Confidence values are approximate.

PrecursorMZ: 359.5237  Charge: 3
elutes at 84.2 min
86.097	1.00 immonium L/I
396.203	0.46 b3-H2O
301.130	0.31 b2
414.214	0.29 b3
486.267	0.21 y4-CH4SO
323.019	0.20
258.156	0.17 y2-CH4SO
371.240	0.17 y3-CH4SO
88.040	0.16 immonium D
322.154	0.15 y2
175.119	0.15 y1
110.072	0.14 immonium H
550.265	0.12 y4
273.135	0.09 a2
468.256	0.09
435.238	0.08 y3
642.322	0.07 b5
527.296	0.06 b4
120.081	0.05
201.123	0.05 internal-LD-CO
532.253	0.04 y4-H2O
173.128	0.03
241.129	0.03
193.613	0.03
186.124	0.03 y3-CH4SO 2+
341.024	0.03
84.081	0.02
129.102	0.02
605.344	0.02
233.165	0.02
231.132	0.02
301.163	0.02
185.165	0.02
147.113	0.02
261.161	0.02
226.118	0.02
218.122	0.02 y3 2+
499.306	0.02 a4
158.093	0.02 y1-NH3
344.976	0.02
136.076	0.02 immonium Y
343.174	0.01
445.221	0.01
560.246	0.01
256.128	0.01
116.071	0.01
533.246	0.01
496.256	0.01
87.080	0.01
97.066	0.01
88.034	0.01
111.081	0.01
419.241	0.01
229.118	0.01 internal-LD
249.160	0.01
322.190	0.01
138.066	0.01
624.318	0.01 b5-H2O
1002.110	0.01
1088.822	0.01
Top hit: HYLLDLM[Oxidation]R (confidence 99%)
Modifications: oxidation on M7 | Formula: C48H77N13O13S | Theoretical neutral mass: 1075.5485 Da | Precursor mass error: +0.8 ppm | Share of listed intensity explained: 81% | Neutral mass: 1075.549 Da

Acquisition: Taxonomy: Arabidopsis thaliana. The sample: material: seedlings; time: 8 days growth, 6 h biotin labelling; medium: liquid medium; extract: streptavidin-purified biotinylated proteins, on-bead trypsin digest. The digestion used trypsin. The measurements were made on Q Exactive Plus.